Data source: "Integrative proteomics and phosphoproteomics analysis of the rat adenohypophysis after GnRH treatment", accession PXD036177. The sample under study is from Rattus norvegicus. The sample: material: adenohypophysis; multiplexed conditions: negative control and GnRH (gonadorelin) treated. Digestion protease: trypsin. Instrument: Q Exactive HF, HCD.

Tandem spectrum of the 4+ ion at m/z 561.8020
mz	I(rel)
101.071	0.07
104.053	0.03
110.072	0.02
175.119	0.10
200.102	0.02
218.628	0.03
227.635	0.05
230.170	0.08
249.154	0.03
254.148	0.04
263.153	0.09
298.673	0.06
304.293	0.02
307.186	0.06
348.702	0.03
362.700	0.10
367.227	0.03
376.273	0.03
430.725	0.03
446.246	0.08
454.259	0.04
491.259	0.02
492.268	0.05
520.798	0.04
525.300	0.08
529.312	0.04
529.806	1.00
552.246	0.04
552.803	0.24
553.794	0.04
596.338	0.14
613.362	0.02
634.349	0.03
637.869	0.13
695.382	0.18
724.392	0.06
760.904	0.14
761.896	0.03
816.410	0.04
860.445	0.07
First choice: [+229.1629]-HSAAQMN[+0.9840]GK[+229.1629]PESSSVVR [very high, 99%]
Bonds covered: 10 of 16
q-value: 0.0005
Observed mass: 2243.179 Da
Order not shown by the fragments: G8-K9, P10-E11, S12-V16
Annotated peaks:
101.07  imm(Q)
104.05  imm(M)
110.07  imm(H)
175.12  y1+
200.10  AQ internal
218.63  b2-H2O++
227.64  b2++
230.17  cleaved tag
254.15  b3-H2O++
263.15  b3++
298.67  b4++
362.70  b5++
367.23  b1+
430.73  y8++
454.26  b2+
525.30  b3+
529.31  y5-H2O+
596.34  b4+
634.35  y6+
637.87  y10++
695.38  y11++
724.39  b5+
760.90  y12++
816.41  y13-NH3++
860.45  y8+